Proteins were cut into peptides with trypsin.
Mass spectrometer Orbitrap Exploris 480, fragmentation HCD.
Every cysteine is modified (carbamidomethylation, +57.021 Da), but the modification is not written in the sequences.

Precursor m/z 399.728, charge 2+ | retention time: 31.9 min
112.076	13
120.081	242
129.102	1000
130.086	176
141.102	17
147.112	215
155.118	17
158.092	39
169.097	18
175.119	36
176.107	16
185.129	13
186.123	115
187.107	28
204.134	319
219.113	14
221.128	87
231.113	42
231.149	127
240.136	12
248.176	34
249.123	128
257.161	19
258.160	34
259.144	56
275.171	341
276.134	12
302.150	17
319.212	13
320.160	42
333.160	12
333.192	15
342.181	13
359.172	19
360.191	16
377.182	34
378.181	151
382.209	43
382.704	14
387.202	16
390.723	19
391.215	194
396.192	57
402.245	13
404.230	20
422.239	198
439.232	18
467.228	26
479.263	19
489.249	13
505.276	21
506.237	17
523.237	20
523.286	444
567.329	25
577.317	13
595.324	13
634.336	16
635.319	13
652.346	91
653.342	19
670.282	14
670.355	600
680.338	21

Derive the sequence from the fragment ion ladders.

The 2+ precursor ion, m/z 399.728, has neutral mass 797.441 Da.

y ladder from the C-terminus, baseline water + proton = 19.018:
y1 147.112: +128.094 = K
y2 204.134: +57.022 = G
y3 275.171: +71.037 = A
y4 422.239: +147.068 = F
y5 523.286: +101.047 = T
y6 670.355: +147.069 = F
From the end of the y ladder to the whole peptide (MH+): 128.09 = K

b ladder from the N-terminus, baseline proton = 1.007:
b ion 595.324: +594.317 = a gap (residues unknown)
b ion 652.346: +57.022 = G
Gap from the last b ion to MH+ - H2O: 128.09 = K

Record: peptide KFTFAGK, matched; mass 797.444 Da, calculated.

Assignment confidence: almost certain, 99%
Assigned peaks:
m/z 120.081: imm F
m/z 129.102: y1-H2O
m/z 130.086: y1-NH3
m/z 147.112: y1
m/z 186.123: y2-H2O
m/z 187.107: y2-NH3
m/z 204.134: y2
m/z 219.113: FA internal
m/z 221.128: FT-CO internal
m/z 231.113: FT-H2O internal
m/z 248.176: a2
m/z 249.123: FT internal
m/z 257.161: y3-H2O
m/z 258.160: b2-H2O
m/z 259.144: b2-NH3
m/z 275.171: y3
m/z 276.134: FAG internal
m/z 302.150: TFA-H2O internal
m/z 320.160: TFA internal
m/z 360.191: b3-NH3
m/z 377.182: TFAG internal
m/z 378.181: FTF-H2O internal
m/z 390.723: precursor-H2O++
m/z 391.215: precursor-NH3++
m/z 396.192: FTF internal
m/z 404.230: y4-H2O
m/z 422.239: y4
m/z 467.228: FTFA internal
m/z 505.276: y5-H2O
m/z 523.286: y5
m/z 567.329: a5
m/z 577.317: b5-H2O
m/z 595.324: b5
m/z 634.336: b6-H2O
m/z 635.319: b6-NH3
m/z 652.346: b6
m/z 670.355: y6